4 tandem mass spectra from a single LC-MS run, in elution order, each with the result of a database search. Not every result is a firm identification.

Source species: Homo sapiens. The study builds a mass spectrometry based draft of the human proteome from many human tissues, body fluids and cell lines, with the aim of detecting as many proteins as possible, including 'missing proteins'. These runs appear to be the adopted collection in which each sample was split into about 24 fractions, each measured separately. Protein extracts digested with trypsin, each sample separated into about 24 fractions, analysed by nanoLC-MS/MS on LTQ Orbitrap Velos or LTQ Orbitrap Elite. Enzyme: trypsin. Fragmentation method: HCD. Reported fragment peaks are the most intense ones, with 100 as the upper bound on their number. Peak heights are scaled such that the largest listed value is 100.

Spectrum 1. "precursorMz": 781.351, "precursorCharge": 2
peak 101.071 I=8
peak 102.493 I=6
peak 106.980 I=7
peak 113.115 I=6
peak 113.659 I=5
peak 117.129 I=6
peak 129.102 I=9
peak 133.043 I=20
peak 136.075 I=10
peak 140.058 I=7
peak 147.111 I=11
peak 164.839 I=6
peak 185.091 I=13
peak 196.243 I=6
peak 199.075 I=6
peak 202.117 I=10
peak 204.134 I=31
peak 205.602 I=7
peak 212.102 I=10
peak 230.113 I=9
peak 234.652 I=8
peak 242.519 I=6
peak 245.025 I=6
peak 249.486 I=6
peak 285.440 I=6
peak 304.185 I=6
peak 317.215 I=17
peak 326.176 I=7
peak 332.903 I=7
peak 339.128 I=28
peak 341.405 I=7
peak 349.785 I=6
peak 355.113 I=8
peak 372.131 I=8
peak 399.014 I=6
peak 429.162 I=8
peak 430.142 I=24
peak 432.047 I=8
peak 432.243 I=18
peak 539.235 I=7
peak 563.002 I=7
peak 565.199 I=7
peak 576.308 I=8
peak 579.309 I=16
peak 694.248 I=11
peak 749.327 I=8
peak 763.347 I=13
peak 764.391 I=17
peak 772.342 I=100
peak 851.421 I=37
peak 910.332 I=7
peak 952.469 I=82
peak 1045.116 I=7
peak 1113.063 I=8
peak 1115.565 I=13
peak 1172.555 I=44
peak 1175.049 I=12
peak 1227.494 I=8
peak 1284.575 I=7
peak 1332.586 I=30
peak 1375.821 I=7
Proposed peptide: QTC(+57.02)GYTSGQFDLGK, 99%
Mods: carbamidomethylation on C3
Fragment ions: 101.07 a1+, 129.10 y1-H2O+, 133.04 immonium C(cam), 136.08 immonium Y, 147.11 y1+, 202.12 a2+, 204.13 y2+, 212.10 b2-H2O+, 230.11 b2+, 317.22 y3+, 372.13 b3-H2O+, 430.14 b4-NH3+, 432.24 y4+, 579.31 y5+, 694.25 b6-NH3+, 764.39 y7+, 772.34 precursor-H2O++, 851.42 y8+, 952.47 y9+, 1172.56 y11+, 1332.59 y12+

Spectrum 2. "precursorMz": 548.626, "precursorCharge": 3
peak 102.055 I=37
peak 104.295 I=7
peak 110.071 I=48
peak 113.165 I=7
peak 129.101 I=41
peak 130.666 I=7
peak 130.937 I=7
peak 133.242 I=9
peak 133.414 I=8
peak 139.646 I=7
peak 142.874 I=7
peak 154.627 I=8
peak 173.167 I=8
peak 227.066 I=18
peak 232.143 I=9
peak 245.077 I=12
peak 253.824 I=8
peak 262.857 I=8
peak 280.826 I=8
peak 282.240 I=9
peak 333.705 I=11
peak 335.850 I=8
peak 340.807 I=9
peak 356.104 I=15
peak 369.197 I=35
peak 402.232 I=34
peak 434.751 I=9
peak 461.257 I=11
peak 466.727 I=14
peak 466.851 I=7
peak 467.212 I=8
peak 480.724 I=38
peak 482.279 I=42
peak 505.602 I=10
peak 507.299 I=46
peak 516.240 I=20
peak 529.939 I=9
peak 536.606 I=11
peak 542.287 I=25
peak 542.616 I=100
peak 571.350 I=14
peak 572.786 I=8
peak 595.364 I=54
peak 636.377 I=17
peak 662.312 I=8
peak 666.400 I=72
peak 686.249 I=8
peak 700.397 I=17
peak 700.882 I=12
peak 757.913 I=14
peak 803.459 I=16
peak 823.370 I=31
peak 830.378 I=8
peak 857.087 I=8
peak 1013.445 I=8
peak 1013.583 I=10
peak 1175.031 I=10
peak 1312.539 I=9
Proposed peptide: QDEEKPLHALLHGR isolated at M+1, 55% or Q(+0.98)DEEKPLHALLHGR, 35%
The extra dalton could be deamidation or an isotope peak.
Fragment ions under the best match: 102.06 immonium E, 110.07 immonium H, 227.07 b2-NH3+, 232.14 y2+, 245.08 internal DE, 333.71 y6++, 356.10 b3-NH3+, 369.20 y3+, 402.23 y7++, 480.72 b8-NH3++, 482.28 y4+, 505.60 y13+++, 507.30 y9++, 516.24 b9-NH3++, 542.29 precursor-H2O+++, 542.62 precursor-NH3+++, 571.35 y10++, 572.79 b10-NH3++, 595.36 y5+, 666.40 y6+, 700.40 y12++, 757.91 y13++, 803.46 y7+, 823.37 b7-NH3+, 1013.58 y9+

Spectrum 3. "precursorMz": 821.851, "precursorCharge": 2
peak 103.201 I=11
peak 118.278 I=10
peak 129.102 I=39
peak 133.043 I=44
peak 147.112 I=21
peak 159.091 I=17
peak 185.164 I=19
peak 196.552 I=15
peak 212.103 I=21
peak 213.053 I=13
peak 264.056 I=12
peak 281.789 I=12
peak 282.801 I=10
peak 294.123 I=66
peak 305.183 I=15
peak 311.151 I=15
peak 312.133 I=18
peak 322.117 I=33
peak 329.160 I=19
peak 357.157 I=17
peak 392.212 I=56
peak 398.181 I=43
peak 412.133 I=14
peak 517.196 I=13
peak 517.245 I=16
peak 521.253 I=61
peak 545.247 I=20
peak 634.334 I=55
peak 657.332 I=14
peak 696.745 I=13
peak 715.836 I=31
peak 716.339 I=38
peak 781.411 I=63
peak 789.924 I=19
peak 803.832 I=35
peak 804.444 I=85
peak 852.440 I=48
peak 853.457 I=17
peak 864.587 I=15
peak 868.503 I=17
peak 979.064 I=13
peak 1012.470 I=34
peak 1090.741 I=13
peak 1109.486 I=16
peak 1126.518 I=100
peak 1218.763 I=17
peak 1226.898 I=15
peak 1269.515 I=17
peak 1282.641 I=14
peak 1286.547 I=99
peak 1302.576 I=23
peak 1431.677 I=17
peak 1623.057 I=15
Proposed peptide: (+42.01)-QWC(+57.02)NC(+57.02)AFLESSAK, 99%
Mods: acetylation on the N-terminus, carbamidomethylation on C3 and carbamidomethylation on C5
Fragment ions: 129.10 y1-H2O+, 133.04 immonium C(cam), 147.11 y1+, 159.09 immonium W, 305.18 y3+, 329.16 a2+, 357.16 b2+, 392.21 y4+, 517.20 b3+, 521.25 y5+, 634.33 y6+, 781.41 y7+, 852.44 y8+, 1012.47 y9+, 1109.49 y10-NH3+, 1126.52 y10+, 1269.52 y11-NH3+, 1286.55 y11+

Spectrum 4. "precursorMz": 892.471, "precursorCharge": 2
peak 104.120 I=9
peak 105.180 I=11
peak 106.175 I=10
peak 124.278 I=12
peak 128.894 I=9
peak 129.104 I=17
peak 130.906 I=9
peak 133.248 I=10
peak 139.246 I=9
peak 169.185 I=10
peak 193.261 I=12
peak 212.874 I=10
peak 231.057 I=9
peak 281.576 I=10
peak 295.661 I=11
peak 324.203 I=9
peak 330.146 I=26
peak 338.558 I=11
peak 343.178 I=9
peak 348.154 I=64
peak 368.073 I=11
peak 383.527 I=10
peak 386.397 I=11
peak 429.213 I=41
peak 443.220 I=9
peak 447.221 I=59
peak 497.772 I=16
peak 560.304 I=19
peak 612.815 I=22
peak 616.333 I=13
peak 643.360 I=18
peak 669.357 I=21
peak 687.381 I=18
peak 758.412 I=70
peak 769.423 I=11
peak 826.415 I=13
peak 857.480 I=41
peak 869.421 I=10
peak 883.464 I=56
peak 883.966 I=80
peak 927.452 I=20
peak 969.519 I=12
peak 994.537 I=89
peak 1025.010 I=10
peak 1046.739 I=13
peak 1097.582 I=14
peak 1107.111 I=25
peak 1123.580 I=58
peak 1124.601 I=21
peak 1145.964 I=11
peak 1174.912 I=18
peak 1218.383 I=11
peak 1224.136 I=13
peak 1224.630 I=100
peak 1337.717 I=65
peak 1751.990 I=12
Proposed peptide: (+42.01)-FGTVLTEHVAAAELGAR, 99%
Mods: acetylation on the N-terminus
Fragment ions: 330.15 b3-H2O+, 348.15 b3+, 429.21 b4-H2O+, 447.22 b4+, 497.77 y10++, 560.30 b5+, 612.82 y12++, 616.33 y6+, 669.36 y13++, 687.38 y7+, 758.41 y8+, 769.42 y15++, 857.48 y9+, 883.46 precursor-H2O++, 883.97 precursor-NH3++, 927.45 b8+, 994.54 y10+, 1123.58 y11+, 1224.63 y12+, 1337.72 y13+